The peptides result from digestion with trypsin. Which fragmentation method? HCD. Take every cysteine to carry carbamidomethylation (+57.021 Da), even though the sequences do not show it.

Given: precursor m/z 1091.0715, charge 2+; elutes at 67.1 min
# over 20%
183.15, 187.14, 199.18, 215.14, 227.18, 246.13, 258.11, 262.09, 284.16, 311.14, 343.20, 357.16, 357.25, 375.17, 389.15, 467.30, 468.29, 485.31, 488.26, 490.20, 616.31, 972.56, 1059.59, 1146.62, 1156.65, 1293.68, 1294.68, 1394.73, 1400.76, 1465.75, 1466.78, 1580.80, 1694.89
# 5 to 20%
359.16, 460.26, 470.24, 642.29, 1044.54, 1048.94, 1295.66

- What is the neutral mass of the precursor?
  That works out to 2180.128 Da: (m/z − 1.00728) × 2.

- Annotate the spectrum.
  187.14 internal LT-CO; 199.18 a2; 215.14 internal LT; 227.18 b2; 262.09 internal TC; 357.16 internal LTC-H2O; 357.25 y3; 375.17 internal LTC; 389.15 internal CLD; 460.26 a4; 467.30 y4-H2O; 468.29 y4-NH3; 470.24 b4-H2O; 485.31 y4; 488.26 b4; 490.20 internal TCLD; 616.31 internal PYNIQ; 972.56 y8; 1059.59 y9; 1146.62 y10; 1293.68 y11; 1294.68 y11+i; 1394.73 y12; 1465.75 y13; 1580.80 y14

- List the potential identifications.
  ILTCLDATFSSPYNIQPLK
Confidence: almost certain, 99%
Also possible: none found

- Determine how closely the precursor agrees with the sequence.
  theoretical_mz=1091.0666; error=+4.4 ppm.

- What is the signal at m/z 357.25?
  The identity of the m/z 357.25 peak is y3: the last 3 residues (PLK), charge 1+.

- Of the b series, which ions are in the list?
  b2 and b4.